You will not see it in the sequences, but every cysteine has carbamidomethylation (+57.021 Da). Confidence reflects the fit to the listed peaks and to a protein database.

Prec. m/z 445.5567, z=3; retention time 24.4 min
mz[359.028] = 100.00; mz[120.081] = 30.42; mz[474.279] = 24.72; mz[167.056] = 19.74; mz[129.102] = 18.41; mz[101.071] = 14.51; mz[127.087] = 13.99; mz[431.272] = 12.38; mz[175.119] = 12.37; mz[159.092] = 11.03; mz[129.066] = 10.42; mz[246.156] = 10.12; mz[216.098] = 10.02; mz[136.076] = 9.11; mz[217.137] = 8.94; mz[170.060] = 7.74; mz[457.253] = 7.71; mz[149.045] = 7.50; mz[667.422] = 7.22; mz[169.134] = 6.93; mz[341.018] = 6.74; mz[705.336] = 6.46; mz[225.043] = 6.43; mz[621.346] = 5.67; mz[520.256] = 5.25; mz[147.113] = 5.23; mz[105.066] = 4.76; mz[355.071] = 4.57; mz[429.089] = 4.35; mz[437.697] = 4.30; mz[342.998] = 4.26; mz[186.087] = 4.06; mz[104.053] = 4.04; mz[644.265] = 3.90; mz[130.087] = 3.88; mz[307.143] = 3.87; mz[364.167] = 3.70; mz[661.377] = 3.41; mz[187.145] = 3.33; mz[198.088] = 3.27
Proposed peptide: GASQAGQNFGK(carb)AR (highly likely, 90%)
Modified residues: carbamylation on K11; Molecular formula: C54H87N21O19; Calculated mass: 1333.6487 Da; Mass error: -0.3 ppm; Intensity explained: 30%; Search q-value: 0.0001; Protein: Transgelin (DPMN_050046, A0A9D4CG07); Location: 176-188; Residues the ladder does not order: G1-A2, Q4-N8, G10-K11
Annotation:
101.071	a2+
120.081	imm(F)
129.066	b2+
175.119	y1+
198.088	b3-H2O+
216.098	b3+
246.156	y2+
457.253	y4-NH3+
474.279	y4+
621.346	y5+

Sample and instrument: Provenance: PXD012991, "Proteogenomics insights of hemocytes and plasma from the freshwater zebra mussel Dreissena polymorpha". Sample species: Dreissena polymorpha. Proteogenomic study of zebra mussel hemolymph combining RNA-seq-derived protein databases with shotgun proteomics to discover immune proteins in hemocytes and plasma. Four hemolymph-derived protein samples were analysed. Digestion was done with trypsin. Measurements were performed with Q Exactive as the instrument.